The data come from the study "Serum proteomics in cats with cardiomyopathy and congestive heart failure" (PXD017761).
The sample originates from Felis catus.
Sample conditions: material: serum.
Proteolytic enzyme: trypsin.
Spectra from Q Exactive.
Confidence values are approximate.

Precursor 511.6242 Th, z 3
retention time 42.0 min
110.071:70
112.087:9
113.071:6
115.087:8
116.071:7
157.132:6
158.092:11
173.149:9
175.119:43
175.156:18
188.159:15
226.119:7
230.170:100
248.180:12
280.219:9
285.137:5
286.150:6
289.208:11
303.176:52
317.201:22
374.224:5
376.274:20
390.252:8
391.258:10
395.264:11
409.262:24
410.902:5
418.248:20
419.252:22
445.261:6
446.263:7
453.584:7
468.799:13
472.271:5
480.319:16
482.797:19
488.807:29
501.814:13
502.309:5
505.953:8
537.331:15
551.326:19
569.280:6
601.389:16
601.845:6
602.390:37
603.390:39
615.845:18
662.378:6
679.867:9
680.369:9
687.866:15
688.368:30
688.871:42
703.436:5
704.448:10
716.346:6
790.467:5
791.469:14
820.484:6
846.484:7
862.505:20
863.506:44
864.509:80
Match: (+229.16)-K(+229.16)TEFHEQR
Probability: 99%
Also possible: n/a
Monoisotopic mass: 1531.8513 Da | Precursor error: -0.3 ppm | Backbone bonds with an ion: 5 of 7 | Species: Felis catus | Observed mass: 1531.851 Da | Residues whose order the peaks leave open: K1-E3
Ions assigned:
110.071:70 <immonium H>
112.087:9 <immonium R-NH3>
113.071:6 <unknown>
115.087:8 <unknown>
116.071:7 <unknown>
157.132:6 <unknown>
158.092:11 <y1-NH3+>
173.149:9 <unknown>
175.119:43 <y1+>
175.156:18 <unknown>
188.159:15 <unknown>
226.119:7 <unknown>
230.170:100 <whole tag>
248.180:12 <unknown>
280.219:9 <unknown>
285.137:5 <unknown>
286.150:6 <y2-NH3+>
289.208:11 <unknown>
303.176:52 <y2+>
317.201:22 <unknown>
374.224:5 <unknown>
376.274:20 <unknown>
390.252:8 <unknown>
391.258:10 <unknown>
395.264:11 <unknown>
409.262:24 <b3++>
410.902:5 <unknown>
418.248:20 <unknown>
419.252:22 <unknown>
445.261:6 <unknown>
446.263:7 <unknown>
453.584:7 <unknown>
468.799:13 <unknown>
472.271:5 <unknown>
480.319:16 <unknown>
482.797:19 <b4++>
488.807:29 <unknown>
501.814:13 <unknown>
502.309:5 <unknown>
505.953:8 <unknown>
537.331:15 <unknown>
551.326:19 <b5++>
569.280:6 <y4+>
601.389:16 <unknown>
601.845:6 <unknown>
602.390:37 <unknown>
603.390:39 <unknown>
615.845:18 <b6++>
662.378:6 <unknown>
679.867:9 <unknown>
680.369:9 <unknown>
687.866:15 <unknown>
688.368:30 <unknown>
688.871:42 <unknown>
703.436:5 <unknown>
704.448:10 <unknown>
716.346:6 <y5+>
790.467:5 <unknown>
791.469:14 <unknown>
820.484:6 <unknown>
846.484:7 <unknown>
862.505:20 <unknown>
863.506:44 <unknown>
864.509:80 <unknown>